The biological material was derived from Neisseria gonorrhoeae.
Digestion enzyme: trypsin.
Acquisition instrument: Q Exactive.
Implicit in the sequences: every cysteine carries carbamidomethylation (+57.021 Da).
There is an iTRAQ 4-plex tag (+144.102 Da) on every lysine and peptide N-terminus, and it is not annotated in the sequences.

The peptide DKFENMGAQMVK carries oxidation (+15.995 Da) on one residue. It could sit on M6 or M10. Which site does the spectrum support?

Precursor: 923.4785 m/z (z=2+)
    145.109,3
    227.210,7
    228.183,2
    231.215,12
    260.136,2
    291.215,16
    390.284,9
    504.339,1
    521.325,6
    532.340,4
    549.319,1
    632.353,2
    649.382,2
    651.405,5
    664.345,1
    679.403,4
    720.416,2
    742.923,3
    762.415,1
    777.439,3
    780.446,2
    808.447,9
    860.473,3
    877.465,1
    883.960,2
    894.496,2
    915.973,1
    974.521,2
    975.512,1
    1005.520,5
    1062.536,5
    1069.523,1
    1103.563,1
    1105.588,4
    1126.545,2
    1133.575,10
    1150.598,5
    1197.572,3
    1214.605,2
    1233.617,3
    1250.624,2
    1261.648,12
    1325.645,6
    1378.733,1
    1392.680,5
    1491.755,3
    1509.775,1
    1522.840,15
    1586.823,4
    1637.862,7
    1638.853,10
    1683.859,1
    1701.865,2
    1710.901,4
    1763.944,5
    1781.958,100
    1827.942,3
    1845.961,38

A modification at M6 accounts for y3 at 521.325, y6 at 777.439 and b9 at 1325.645, whereas one at M10 does not. The modified residue is M6: DKFENM[+15.9949]GAQMVK.

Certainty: very high
Peak identities:
ion	m/z
tag ion	145.109
b1	260.136
y1	291.215
y2	390.284
a2	504.339
y3	521.325
internal-KFE	549.319
y4-NH3	632.353
y4	649.382
a3	651.405
b3	679.403
y5	720.416
y6	777.439
a4	780.446
b4	808.447
y7-CH4SO	860.473
y8-CH4SO	974.521
b6-CH4SO	1005.520
b6	1069.523
y9-CH4SO	1103.563
b7	1126.545
b8	1197.572
y10-CH4SO	1250.624
b9-CH4SO	1261.648
b9	1325.645
b10-CH4SO	1392.680
b11-CH4SO	1491.755
y11	1586.823
p	1845.961